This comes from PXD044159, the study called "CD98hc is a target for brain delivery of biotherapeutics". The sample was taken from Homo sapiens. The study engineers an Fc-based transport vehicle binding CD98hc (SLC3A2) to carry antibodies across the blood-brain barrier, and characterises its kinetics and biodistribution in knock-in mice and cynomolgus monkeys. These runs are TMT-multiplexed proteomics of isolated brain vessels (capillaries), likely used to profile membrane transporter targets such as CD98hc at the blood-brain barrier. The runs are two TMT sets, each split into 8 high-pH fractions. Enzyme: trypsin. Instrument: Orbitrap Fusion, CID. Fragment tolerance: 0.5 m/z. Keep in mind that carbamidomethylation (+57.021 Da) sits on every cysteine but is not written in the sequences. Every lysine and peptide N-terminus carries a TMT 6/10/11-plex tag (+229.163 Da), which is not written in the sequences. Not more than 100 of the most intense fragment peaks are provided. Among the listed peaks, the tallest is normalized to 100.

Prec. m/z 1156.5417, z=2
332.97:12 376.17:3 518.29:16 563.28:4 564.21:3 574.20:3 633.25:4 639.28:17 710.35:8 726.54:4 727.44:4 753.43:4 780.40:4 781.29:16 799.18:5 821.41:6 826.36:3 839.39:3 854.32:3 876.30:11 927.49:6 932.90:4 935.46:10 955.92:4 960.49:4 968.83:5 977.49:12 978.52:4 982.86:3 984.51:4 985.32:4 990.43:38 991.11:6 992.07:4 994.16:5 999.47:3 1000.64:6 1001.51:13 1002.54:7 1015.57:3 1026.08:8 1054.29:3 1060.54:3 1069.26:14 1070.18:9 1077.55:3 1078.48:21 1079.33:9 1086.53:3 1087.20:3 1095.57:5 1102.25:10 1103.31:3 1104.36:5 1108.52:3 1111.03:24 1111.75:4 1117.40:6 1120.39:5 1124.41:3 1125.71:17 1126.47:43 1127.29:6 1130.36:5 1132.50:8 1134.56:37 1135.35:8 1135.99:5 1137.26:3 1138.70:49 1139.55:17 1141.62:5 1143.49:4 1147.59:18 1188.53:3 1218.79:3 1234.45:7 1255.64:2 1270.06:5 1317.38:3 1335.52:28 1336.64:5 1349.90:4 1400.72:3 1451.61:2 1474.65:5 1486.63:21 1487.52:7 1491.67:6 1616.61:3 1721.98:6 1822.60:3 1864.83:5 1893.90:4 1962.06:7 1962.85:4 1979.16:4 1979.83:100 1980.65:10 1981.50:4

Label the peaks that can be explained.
{"y3": 332.97, "y9": 1078.48, "y11": 1335.52, "y13^2+": 826.36, "y16^2+": 955.92, "b4": 574.20, "b7": 977.49, "b9": 1234.45, "b13^2+": 876.30, "b14": 1864.83, "b15": 1979.83, "b15^2+": 990.43, "b16^2+": 1026.08, "b7-NH3": 960.49, "a5": 633.25, "p-H2O^2+": 1147.59, "b7 iso1": 978.52, "y9 iso1": 1079.33, "y11 iso1": 1336.64, "b15 iso1": 1980.65}

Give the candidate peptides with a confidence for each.
ATATSCRPCPCPYIDASR
Confidence: very strong

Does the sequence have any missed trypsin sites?
None present.

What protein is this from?
Basement membrane-specific heparan sulfate proteoglycan core protein (HSPG2, P98160), residues 806 to 823.